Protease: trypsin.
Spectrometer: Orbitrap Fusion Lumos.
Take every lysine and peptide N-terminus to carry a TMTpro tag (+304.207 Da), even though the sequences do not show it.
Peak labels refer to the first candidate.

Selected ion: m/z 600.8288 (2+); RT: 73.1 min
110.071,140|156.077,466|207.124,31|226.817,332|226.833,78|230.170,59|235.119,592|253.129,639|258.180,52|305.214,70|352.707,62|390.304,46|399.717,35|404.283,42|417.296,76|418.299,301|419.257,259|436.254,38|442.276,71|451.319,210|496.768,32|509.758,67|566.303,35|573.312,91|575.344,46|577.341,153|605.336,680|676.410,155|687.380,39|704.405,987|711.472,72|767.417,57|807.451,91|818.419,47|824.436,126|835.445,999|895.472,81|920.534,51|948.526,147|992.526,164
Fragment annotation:
156.08  y1
253.13  y2
419.26  b1
605.34  b2
704.41  b3
835.45  b4
948.53  b5
235.12  y2-18
687.38  b3-17
818.42  b4-17
577.34  a2
676.41  a3
807.45  a4
920.53  a5
110.07  immonium H
305.21  cleaved tag
Candidates: {"NWVMIPH": "99%"}
Modifications: only the fixed ones | Elemental formula: C50[13C]7H86N12[15N]2O12S | Calculated mass: 1199.6446 Da | Mass error: -1.3 ppm | Residues the ladder does not order: none